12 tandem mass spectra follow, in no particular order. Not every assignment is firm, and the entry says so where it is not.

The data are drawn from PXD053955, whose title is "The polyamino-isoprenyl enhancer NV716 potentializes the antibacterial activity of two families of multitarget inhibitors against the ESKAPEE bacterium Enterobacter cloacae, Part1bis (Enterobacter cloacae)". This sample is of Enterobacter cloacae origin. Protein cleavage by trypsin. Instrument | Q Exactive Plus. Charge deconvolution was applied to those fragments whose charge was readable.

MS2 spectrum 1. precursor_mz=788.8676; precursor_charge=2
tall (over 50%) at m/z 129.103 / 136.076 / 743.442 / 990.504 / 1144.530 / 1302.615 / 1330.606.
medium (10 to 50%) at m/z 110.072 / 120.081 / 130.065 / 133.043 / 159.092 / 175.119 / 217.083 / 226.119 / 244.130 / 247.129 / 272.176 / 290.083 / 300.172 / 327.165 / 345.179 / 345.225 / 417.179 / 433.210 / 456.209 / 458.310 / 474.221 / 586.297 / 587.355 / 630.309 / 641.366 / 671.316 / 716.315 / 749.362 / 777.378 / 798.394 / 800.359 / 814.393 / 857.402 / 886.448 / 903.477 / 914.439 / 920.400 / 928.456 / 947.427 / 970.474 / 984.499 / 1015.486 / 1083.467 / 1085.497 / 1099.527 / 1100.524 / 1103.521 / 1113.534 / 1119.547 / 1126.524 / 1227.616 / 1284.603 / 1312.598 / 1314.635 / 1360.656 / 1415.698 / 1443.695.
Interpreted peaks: 247.13 (y2+), 433.21 (y3+), 800.36 (y6+), 947.43 (y7+), 1103.52 (y9+), 1360.66 (y11+), 217.08 (b2+), 345.18 (b3+), 474.22 (b4+), 630.31 (b6+), 777.38 (b7+), 914.44 (b8+), 1015.49 (b9+), 1144.53 (b10+), 1330.61 (b11+), 1443.70 (b12+), 1085.50 (y9-H2O+), 327.17 (b3-H2O+), 456.21 (b4-H2O+), 1126.52 (b10-H2O+), 1312.60 (b11-H2O+), 886.45 (a8+), 1302.62 (a11+), 1415.70 (a12+), 417.18 (int(TEW)), 110.07 (immonium H), 120.08 (immonium F), 159.09 (immonium W)
Peptide call: TDKEGVFHTEWLD
Confidence: 0.99
Modified residues: none | Error: +0.1 ppm

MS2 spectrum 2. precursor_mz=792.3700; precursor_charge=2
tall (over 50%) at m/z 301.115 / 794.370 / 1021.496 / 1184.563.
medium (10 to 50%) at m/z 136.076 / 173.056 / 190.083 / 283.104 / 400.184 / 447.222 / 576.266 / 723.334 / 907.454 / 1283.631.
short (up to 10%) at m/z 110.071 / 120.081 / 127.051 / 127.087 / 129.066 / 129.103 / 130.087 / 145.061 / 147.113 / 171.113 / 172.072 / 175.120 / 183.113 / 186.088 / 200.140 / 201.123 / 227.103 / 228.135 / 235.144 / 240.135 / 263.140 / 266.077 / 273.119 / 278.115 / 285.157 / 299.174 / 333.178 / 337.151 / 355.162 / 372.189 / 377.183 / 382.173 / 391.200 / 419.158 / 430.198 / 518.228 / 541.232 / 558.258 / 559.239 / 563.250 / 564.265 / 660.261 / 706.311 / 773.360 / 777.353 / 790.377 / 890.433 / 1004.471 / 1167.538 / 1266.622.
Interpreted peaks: 147.11 (y1+), 333.18 (y3+), 447.22 (y4+), 576.27 (y5+), 723.33 (y6+), 794.37 (y7+), 907.45 (y8+), 1021.50 (y9+), 1184.56 (y10+), 1283.63 (y11+), 173.06 (b2+), 301.12 (b3+), 400.18 (b4+), 563.25 (b5+), 790.38 (b7+), 129.10 (y1-H2O+), 130.09 (y1-NH3+), 430.20 (y4-NH3+), 558.26 (y5-H2O+), 559.24 (y5-NH3+), 706.31 (y6-NH3+), 890.43 (y8-NH3+), 1004.47 (y9-NH3+), 1167.54 (y10-NH3+), 283.10 (b3-H2O+), 382.17 (b4-H2O+), 660.26 (b6-NH3+), 145.06 (a2+), 273.12 (a3+), 372.19 (a4+), 172.07 (int(NG)), 186.09 (int(GQ)), 200.14 (int(QV-CO)), 228.14 (int(QV)), 235.14 (int(VY-CO)), 263.14 (int(VY)), 278.12 (int(YN)), 285.16 (int(GQV)), 299.17 (int(NIA)), 377.18 (int(VYN)), 391.20 (int(QVY)), 120.08 (immonium F), 136.08 (immonium Y)
Peptide call: DGQVYNIAFENGEK
Confidence: 0.99
Modified residues: none | Error: -0.6 ppm

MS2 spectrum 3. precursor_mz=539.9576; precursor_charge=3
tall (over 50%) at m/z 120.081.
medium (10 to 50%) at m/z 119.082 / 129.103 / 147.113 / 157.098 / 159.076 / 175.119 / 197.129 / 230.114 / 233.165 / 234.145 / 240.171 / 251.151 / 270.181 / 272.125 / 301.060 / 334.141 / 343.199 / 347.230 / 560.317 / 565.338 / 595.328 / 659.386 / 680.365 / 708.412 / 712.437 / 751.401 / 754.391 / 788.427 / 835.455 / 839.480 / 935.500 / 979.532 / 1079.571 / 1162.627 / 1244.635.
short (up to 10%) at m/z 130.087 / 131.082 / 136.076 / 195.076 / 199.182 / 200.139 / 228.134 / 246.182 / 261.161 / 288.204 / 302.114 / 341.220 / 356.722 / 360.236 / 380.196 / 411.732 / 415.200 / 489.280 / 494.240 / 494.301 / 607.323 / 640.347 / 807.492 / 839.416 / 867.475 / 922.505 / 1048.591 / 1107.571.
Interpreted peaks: 147.11 (y1+), 234.15 (y2+), 347.23 (y3+), 494.30 (y4+), 565.34 (y5+), 680.37 (y6+), 751.40 (y7+), 1107.57 (y10+), 1244.64 (y11+), 261.16 (b2+), 640.35 (b5+), 754.39 (b6+), 867.48 (b7+), 129.10 (y1-H2O+), 130.09 (y1-NH3+), 233.17 (a2+), 839.48 (a7+), 334.14 (int(DAF)), 380.20 (int(LHE)), 494.24 (int(LHEN)), 120.08 (immonium F)
Peptide call: FILHENIADAFLSK
Confidence: 0.99
Modified residues: none | Error: -3.3 ppm

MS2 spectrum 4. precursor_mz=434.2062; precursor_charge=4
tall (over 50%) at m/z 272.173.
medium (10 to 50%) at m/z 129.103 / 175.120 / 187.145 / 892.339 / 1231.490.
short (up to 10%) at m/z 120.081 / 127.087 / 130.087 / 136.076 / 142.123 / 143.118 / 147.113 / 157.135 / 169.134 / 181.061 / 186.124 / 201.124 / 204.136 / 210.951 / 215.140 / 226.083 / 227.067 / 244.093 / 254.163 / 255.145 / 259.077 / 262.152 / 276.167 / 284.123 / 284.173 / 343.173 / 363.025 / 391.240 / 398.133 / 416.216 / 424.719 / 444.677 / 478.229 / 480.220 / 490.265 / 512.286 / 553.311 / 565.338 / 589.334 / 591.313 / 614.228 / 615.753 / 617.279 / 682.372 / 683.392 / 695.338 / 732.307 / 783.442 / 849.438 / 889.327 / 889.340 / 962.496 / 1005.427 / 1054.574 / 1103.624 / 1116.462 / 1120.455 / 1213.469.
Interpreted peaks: 175.12 (y1+), 272.17 (y2+), 215.14 (b2+), 254.16 (y2-H2O+), 255.15 (y2-NH3+), 187.15 (a2+), 480.22 (int(HVQD))
Peptide call: TIQDIC[Carbamidomethyl]DHHVQDPR
Confidence: 0.60

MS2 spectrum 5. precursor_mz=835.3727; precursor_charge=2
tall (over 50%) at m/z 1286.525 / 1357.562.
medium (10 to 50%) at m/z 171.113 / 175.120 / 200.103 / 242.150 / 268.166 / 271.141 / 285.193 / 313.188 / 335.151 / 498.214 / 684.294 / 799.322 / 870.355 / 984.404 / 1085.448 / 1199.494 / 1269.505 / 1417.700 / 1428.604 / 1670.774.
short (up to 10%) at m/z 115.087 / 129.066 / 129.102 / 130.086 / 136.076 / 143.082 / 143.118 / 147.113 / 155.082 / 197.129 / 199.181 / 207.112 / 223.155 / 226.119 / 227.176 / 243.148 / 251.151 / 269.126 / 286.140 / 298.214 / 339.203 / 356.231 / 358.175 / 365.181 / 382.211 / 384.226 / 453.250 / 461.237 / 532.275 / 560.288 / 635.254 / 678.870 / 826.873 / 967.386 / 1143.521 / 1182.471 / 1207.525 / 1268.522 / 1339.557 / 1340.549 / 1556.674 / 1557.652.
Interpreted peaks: 175.12 (y1+), 335.15 (y2+), 498.21 (y3+), 684.29 (y4+), 799.32 (y5+), 870.36 (y6+), 984.40 (y7+), 1085.45 (y8+), 1199.49 (y9+), 1286.53 (y10+), 1357.56 (y11+), 1428.60 (y12+), 171.11 (b2+), 242.15 (b3+), 313.19 (b4+), 384.23 (b5+), 1182.47 (y9-NH3+), 1268.52 (y10-H2O+), 1269.51 (y10-NH3+), 635.25 (y10-NH3++), 1339.56 (y11-H2O+), 1340.55 (y11-NH3+), 453.25 (b6-H2O+), 143.12 (a2+), 285.19 (a4+), 356.23 (a5+), 115.09 (int(AA-CO)), 129.07 (int(GA)), 143.08 (int(AA)), 200.10 (int(GAA)), 271.14 (int(GAAA)), 136.08 (immonium Y)
Peptide call: IGAAASNTNADWYC[Carbamidomethyl]R
Confidence: 0.99
Modified residues: carbamidomethylation on C14 | Error: -0.4 ppm

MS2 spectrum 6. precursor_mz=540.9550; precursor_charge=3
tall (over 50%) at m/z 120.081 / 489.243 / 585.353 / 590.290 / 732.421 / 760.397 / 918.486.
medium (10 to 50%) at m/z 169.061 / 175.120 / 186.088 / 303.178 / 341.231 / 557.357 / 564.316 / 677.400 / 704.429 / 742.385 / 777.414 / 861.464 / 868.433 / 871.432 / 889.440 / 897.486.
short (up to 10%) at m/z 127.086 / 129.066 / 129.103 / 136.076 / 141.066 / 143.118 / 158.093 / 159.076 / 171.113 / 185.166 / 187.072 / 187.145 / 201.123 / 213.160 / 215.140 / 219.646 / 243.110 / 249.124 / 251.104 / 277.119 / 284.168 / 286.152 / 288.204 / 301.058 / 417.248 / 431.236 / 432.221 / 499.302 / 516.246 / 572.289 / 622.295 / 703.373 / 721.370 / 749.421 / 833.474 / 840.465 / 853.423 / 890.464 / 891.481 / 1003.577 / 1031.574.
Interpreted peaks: 175.12 (y1+), 303.18 (y2+), 432.22 (y3+), 489.24 (y4+), 590.29 (y5+), 703.37 (y6+), 760.40 (y7+), 889.44 (y8+), 341.23 (b3+), 219.65 (b4++), 585.35 (b5+), 732.42 (b6+), 861.46 (b7+), 431.24 (b7++), 918.49 (b8+), 1031.57 (b9+), 158.09 (y1-NH3+), 286.15 (y2-NH3+), 742.39 (y7-H2O+), 871.43 (y8-H2O+), 127.09 (b2-NH3++), 557.36 (a5+), 704.43 (a6+), 833.47 (a7+), 1003.58 (a9+), 141.07 (int(TG-H2O)), 143.12 (int(GL-CO)), 159.08 (int(TG)), 169.06 (int(EG-H2O)), 171.11 (int(GL)), 187.07 (int(EG)), 187.15 (int(LT-CO)), 215.14 (int(LT)), 249.12 (int(FE-CO)), 277.12 (int(FE)), 120.08 (immonium F)
Peptide call: RLAPFFEGLTGEQR
Confidence: 0.99
Modified residues: none | Error: +0.7 ppm

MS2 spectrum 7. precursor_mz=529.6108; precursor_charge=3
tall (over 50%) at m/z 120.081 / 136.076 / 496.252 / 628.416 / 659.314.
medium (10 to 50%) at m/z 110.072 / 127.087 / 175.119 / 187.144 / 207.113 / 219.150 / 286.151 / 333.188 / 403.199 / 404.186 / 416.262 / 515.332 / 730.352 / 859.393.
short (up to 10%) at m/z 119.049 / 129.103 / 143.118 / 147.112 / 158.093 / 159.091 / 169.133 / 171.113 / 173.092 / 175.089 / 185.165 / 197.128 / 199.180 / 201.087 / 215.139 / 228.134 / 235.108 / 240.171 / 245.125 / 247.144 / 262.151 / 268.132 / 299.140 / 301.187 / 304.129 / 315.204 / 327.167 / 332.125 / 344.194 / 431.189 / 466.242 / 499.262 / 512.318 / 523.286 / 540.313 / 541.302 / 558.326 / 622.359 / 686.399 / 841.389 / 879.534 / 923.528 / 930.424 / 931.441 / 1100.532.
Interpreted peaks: 175.12 (y1+), 404.19 (y4+), 403.20 (y8++), 344.19 (b4+), 158.09 (y1-NH3+), 859.39 (y9-NH3+), 327.17 (b4-NH3+)
Peptide call: TGKGGGRPASSRADGGR
Confidence: 0.65

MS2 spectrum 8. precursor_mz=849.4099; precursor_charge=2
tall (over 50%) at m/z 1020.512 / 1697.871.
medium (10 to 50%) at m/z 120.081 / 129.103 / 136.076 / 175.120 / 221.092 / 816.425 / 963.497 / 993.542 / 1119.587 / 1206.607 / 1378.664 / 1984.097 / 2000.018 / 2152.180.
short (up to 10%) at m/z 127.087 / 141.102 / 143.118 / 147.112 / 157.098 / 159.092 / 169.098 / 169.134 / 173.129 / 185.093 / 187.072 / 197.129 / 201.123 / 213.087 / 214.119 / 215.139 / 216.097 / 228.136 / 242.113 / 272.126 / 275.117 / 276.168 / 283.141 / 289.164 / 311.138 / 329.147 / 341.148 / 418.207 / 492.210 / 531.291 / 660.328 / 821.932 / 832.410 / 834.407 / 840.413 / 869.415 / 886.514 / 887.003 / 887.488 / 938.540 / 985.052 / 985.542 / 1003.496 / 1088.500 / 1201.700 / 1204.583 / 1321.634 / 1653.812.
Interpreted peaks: 175.12 (y1+), 289.16 (y2+), 418.21 (y3+), 531.29 (y4+), 660.33 (y5+), 816.43 (y7+), 963.50 (y8+), 1020.51 (y9+), 1119.59 (y10+), 1206.61 (y11+), 1321.63 (y12+), 1378.66 (y13+), 221.09 (b2+), 492.21 (b5+), 1003.50 (y9-NH3+), 840.41 (prec-H2O++), 129.10 (int(GV-CO)), 157.10 (int(GV)), 214.12 (int(GVG)), 272.13 (int(VGD)), 329.15 (int(GVGD)), 120.08 (immonium F), 136.08 (immonium Y)
Peptide call: YGVGDSVGFGVELENR
Confidence: 0.99
Modified residues: none | Error: -0.2 ppm

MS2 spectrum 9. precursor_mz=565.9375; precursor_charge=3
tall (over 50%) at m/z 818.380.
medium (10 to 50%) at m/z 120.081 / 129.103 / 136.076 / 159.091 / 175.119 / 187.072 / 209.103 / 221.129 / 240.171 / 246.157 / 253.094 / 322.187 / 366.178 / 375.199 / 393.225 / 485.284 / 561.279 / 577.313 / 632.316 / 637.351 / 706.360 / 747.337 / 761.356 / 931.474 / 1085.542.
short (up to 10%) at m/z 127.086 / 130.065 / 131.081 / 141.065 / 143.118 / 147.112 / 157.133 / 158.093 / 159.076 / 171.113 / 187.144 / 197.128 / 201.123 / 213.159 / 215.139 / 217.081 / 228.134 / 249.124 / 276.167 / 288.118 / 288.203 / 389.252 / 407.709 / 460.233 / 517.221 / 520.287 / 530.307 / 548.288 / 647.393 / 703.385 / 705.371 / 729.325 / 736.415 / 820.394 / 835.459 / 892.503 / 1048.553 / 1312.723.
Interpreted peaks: 175.12 (y1+), 246.16 (y2+), 375.20 (y3+), 561.28 (y4+), 632.32 (y5+), 761.36 (y6+), 818.38 (y7+), 249.12 (b2+), 158.09 (y1-NH3+), 747.34 (b8-H2O+), 221.13 (a2+), 131.08 (int(GT-CO)), 141.07 (int(GT-H2O)), 143.12 (int(IG-CO)), 159.08 (int(GT)), 171.11 (int(IG)), 187.07 (int(DA)), 187.14 (int(TI-CO)), 197.13 (int(TI-H2O)), 215.14 (int(TI)), 217.08 (int(TD)), 288.12 (int(TDA)), 120.08 (immonium F), 159.09 (immonium W)
Peptide call: TFTDAAGTIGEAWEAR
Confidence: 0.99
Modified residues: none | Error: +0.4 ppm

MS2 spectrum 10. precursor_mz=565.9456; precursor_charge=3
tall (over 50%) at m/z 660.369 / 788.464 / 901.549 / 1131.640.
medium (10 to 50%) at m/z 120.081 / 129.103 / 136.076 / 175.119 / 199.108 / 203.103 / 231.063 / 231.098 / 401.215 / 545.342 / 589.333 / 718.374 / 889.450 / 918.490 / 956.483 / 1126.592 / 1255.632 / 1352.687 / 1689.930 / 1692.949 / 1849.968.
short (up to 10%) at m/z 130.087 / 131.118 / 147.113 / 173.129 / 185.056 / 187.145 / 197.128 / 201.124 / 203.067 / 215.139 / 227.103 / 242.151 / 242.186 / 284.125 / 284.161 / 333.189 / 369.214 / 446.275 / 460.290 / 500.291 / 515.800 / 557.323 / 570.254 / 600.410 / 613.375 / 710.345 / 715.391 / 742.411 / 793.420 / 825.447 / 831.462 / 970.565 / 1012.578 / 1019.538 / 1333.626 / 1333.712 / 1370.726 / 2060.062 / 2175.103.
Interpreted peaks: 147.11 (y1+), 793.42 (y6+), 956.48 (y7+), 1126.59 (y9+), 1255.63 (y10+), 1352.69 (y11+), 231.06 (b2+), 129.10 (y1-H2O+), 130.09 (y1-NH3+), 203.07 (a2+), 120.08 (immonium F), 136.08 (immonium Y)
Peptide call: DDLPEGIYNEQFKK
Confidence: 0.99
Modified residues: none | Error: -0.1 ppm

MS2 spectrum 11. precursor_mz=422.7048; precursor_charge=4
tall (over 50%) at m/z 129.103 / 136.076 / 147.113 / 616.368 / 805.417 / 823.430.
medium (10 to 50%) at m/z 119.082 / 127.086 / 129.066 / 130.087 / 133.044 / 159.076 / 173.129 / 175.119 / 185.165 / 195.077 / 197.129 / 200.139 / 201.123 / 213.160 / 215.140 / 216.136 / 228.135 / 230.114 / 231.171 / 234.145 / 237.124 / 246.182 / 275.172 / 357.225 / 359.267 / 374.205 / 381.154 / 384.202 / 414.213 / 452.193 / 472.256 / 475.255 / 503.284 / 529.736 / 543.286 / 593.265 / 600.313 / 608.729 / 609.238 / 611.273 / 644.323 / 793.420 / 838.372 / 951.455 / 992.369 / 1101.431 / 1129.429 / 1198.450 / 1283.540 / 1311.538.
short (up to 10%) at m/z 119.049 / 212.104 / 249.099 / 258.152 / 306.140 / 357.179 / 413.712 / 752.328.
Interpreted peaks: 147.11 (y1+), 246.18 (y2+), 359.27 (y3+), 381.15 (b3+), 452.19 (b4+), 992.37 (b8+), 1129.43 (b9+), 608.73 (b10++), 129.10 (y1-H2O+), 130.09 (y1-NH3+), 249.10 (b2-NH3+), 1198.45 (b10-H2O+), 1311.54 (b11-H2O+), 1101.43 (a9+), 133.04 (immonium C(cam))
Peptide call: HQDAC[Carbamidomethyl]QHDHSILVK
Confidence: 0.99
Modified residues: carbamidomethylation on C5 | Error: +0.3 ppm

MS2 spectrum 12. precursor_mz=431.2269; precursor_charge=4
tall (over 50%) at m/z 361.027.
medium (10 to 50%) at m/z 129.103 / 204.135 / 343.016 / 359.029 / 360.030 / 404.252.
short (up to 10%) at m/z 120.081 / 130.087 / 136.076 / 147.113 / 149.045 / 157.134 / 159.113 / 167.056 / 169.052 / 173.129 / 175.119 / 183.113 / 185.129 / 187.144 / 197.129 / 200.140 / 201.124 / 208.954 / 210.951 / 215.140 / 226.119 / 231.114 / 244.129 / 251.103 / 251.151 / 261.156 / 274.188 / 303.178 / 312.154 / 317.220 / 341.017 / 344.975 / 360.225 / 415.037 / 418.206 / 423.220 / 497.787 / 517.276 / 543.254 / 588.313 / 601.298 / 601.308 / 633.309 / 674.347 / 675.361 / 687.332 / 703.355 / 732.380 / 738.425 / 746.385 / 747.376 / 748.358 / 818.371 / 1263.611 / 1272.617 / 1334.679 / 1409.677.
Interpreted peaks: 147.11 (y1+), 261.16 (y2+), 360.23 (y3+), 703.36 (y6+), 1272.62 (y10+), 1409.68 (y11+), 200.14 (b2+), 1263.61 (b10+), 129.10 (y1-H2O+), 130.09 (y1-NH3+), 244.13 (y2-NH3+), 183.11 (b2-NH3+), 136.08 (immonium Y)
Peptide call: AKLHDYYKDEVVNK
Confidence: 0.90
Modified residues: none | Error: +0.0 ppm